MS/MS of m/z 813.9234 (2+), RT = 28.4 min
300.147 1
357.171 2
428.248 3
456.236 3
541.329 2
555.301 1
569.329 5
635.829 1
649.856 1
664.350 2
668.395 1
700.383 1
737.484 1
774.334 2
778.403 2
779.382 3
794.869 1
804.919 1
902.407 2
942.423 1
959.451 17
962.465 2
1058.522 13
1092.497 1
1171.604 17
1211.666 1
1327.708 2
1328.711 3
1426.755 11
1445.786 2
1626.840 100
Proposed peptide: AEVGVLVGKDRSSFY
Posterior probability: 99%
PTMs: none
Formula: C73H115N19O23
Monoisotopic mass: 1625.8413 Da
Precursor error: -5.6 ppm
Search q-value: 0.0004
Protein match: Profilin-1 (PFN1, P07737)
Residues: 46-60
Protein's organism: Homo sapiens
Order not fixed by the main ion series: D10-S12
Ions assigned: y6 at 774.334, y7 at 902.407, y8 at 959.451, y9 at 1058.522, y10 at 1171.604, y11(2+) at 635.829, y12 at 1327.708, y12(2+) at 664.350, y13 at 1426.755, y14(2+) at 778.403, b3 at 300.147, b4 at 357.171, b5 at 456.236, b6 at 569.329, b7 at 668.395, b12 at 1211.666, b13(2+) at 649.856, b14 at 1445.786, y8-17 at 942.423, a5 at 428.248, a6 at 541.329, parent-18(2+) at 804.919, parent at 1626.840, y12 isotope at 1328.711

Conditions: Sample species: Homo sapiens. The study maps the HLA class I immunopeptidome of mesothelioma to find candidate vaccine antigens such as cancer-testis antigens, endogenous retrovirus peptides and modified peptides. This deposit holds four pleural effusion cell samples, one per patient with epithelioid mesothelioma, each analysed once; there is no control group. Conditions of this sample: material: pleural effusion cells; clinical group: epithelioid malignant pleural mesothelioma; extract: HLA class I peptides (W6/32 immunoprecipitation). The spectra come from peptides that were not subjected to protease digestion. Recorded on Bruker Daltonics timsTOF series.